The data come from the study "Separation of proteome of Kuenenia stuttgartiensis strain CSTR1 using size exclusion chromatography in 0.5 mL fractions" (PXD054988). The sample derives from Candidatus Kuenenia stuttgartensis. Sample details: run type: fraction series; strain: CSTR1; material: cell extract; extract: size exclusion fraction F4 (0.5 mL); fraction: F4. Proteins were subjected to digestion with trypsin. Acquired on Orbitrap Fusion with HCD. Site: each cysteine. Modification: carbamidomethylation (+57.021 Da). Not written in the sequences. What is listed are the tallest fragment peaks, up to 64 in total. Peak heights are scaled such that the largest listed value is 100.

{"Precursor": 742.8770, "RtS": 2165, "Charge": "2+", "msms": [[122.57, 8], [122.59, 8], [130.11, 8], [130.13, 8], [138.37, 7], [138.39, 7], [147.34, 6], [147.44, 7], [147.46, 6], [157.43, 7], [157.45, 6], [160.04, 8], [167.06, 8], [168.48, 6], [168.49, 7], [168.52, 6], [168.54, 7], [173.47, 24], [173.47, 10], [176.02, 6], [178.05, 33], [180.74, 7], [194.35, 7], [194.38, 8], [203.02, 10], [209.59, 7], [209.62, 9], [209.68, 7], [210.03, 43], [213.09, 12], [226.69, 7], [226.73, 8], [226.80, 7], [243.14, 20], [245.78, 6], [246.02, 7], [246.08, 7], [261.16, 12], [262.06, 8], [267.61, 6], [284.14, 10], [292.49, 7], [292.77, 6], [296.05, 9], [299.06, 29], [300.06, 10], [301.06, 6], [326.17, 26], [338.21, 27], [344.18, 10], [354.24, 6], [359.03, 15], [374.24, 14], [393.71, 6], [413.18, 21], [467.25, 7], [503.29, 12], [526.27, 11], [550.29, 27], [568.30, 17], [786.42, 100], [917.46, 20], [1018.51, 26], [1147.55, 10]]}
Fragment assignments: [(786.42, "y6+"), (550.29, "b5-H2O+"), (338.21, "b3+"), (326.17, "internal LET-H2O"), (1018.51, "y8+"), (413.18, "internal PWE"), (917.46, "y7+"), (568.30, "b5+"), (374.24, "y3+"), (261.16, "y2+"), (503.29, "y4+"), (526.27, "internal PWEL"), (1147.55, "y9+"), (344.18, "internal LET"), (467.25, "b4+"), (393.71, "y6++")]
Proposed sequence: [-17.0265]-QILETMPWELNK - 99%
Modified residues: cyclisation to pyroglutamate on the N-terminus | Monoisotopic mass: 1483.7381 Da | Precursor error: +0.9 ppm | Matched intensity: 42% | Cleavages seen: 7 of 11 | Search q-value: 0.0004 | From protein: Similar to ResB-like c-type cytochrome synthesis protein (resB, Q1PZJ2) | Observed mass: 1483.739 Da